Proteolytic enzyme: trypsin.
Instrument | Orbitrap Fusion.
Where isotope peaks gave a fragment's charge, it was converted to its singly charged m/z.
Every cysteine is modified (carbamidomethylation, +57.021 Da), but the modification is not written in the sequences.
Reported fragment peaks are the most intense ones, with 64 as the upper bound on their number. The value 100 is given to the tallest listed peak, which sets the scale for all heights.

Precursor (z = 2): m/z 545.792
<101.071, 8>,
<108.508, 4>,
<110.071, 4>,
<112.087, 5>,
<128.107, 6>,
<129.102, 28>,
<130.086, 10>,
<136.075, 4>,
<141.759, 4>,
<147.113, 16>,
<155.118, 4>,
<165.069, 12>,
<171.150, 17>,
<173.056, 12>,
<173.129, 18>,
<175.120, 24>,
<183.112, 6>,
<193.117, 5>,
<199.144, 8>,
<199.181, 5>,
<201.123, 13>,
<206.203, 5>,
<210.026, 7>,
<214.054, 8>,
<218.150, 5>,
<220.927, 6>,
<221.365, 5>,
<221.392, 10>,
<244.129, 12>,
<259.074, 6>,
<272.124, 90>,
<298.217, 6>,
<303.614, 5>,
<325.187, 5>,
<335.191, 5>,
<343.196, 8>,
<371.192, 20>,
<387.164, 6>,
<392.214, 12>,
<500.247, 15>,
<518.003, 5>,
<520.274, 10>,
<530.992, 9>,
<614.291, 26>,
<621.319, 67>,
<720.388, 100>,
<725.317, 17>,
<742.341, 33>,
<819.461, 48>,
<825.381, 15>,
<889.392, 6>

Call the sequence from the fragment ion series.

Neutral precursor mass: 1089.569 Da, from m/z 545.792 at charge 2+.

Reading from the C-terminal end, the y series starts at water plus a proton (19.018):
y1 147.113: +128.095 = K
y3 335.191: +188.078 = maybe G + M, or S + T; order not shown
y4 392.214: +57.023 = G
y5 520.274: +128.060 = Q
y6 621.319: +101.045 = T
y7 720.388: +99.069 = V
y8 819.461: +99.073 = V
From the end of the y ladder to the whole peptide (MH+): 271.12 = maybe D + R; order not shown

b-ion ladder, read starting at the N-terminus, from a single proton (1.007):
b2 173.056: +172.049 = maybe D + G; order not shown
b3 272.124: +99.068 = V
b4 371.192: +99.068 = V

These singly charged ions give only part of the sequence: [172.049]VVVTQG[188.078]K.

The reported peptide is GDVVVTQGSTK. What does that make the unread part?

The gap of 172.049 is GD, calculated 172.048.
The gap of 188.078 is ST, calculated 188.080.
Its calculated mass is 1089.567 Da, and the precursor gives 1089.569.

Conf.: very high, 99%
Peaks accounted for: 101.071 is Imm-Q, 129.102 is y1-H2O, 130.086 is y1-NH3, 147.113 is y1, 171.150 is internal-VV-CO, 173.056 is b2, 173.129 is internal-VT-CO, 183.112 is internal-VT-H2O, 199.144 is internal-VV, 201.123 is internal-VT, 244.129 is a3, 272.124 is b3, 335.191 is y3, 343.196 is a4, 371.192 is b4, 392.214 is y4, 520.274 is y5, 621.319 is y6, 720.388 is y7, 819.461 is y8